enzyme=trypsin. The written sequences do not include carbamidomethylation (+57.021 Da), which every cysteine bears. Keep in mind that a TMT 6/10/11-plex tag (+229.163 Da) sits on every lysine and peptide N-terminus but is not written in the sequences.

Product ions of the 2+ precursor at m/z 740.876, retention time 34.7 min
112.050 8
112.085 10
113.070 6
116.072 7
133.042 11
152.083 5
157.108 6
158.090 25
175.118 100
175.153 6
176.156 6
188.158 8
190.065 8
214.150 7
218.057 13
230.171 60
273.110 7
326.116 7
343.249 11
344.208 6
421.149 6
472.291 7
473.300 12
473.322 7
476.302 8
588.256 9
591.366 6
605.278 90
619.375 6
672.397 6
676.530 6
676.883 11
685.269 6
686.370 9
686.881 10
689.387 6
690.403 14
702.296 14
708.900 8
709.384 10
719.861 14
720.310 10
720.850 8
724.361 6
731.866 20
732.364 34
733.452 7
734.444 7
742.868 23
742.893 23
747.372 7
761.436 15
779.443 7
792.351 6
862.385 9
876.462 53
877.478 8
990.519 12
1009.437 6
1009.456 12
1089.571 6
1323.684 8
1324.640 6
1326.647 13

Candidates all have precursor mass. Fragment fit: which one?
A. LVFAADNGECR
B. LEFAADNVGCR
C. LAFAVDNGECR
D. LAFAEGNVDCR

Final answer: B, LEFAADNVGCR. The b and y ion matches total 2 for A, 13 for B, 2 for C and 4 for D.

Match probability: 99%
Fragment matches: immonium R-NH3 at 112.09, immonium C(cam) at 133.04, y1-H2O at 157.11, y1-NH3 at 158.09, y1 at 175.12, internal GC-CO at 190.07, internal GC at 218.06, cleaved tag at 230.17, b1 at 343.25, b2 at 472.29, y5-NH3 at 588.26, a3 at 591.37, y5 at 605.28, b3 at 619.38, b4-H2O at 672.40, b4 at 690.40, y6-H2O at 702.30, y6 at 720.31, p-H2O^2 at 731.87, p-NH3^2 at 732.36, b5 at 761.44, y8 at 862.39, b6 at 876.46, b7 at 990.52, y9 at 1009.46, b8 at 1089.57